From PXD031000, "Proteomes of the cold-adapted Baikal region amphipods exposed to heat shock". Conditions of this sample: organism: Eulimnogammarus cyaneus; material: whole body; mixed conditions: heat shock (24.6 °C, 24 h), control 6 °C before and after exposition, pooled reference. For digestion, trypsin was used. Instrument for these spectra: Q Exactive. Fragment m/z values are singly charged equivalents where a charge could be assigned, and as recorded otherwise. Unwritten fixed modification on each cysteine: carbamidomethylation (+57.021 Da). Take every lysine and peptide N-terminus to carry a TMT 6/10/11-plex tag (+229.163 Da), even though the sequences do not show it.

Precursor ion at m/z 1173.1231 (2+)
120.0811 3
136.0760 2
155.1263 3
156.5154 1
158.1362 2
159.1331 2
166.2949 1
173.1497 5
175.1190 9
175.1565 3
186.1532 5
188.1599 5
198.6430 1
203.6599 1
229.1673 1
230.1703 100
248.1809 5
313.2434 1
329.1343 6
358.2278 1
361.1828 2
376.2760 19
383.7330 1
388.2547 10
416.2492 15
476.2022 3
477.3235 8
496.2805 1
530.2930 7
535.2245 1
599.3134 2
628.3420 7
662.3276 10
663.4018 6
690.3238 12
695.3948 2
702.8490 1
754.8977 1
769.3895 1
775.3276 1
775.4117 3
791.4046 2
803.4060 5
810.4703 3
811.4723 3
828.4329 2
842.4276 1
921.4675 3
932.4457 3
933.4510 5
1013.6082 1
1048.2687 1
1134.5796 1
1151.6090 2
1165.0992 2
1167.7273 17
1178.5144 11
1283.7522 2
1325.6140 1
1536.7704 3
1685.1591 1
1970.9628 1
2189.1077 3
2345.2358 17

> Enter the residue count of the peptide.
12 residues.

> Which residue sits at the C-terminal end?
K (lysine).

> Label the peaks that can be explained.
376.2760 is y1; 477.3235 is y2; 663.4018 is y3; 810.4703 is y4; 1167.7273 is y5; 416.2492 is b1; 530.2930 is b2; 690.3238 is b3; 803.4060 is b4; 932.4457 is b5; 1178.5144 is b7; 388.2547 is a1; 662.3276 is a3; 775.4117 is a4; 2345.2358 is precursor; 120.0811 is Imm-F; 230.1703 is whole tag

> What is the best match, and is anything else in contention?
WNCIEMDKFWTK
Estimated confidence: 0.99

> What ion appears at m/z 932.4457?
m/z 932.4457: b5, the first 5 residues (WNCIE), charge 1+.

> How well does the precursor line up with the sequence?
That is an error of 0.0 ppm, since the calculated m/z is 1173.1231.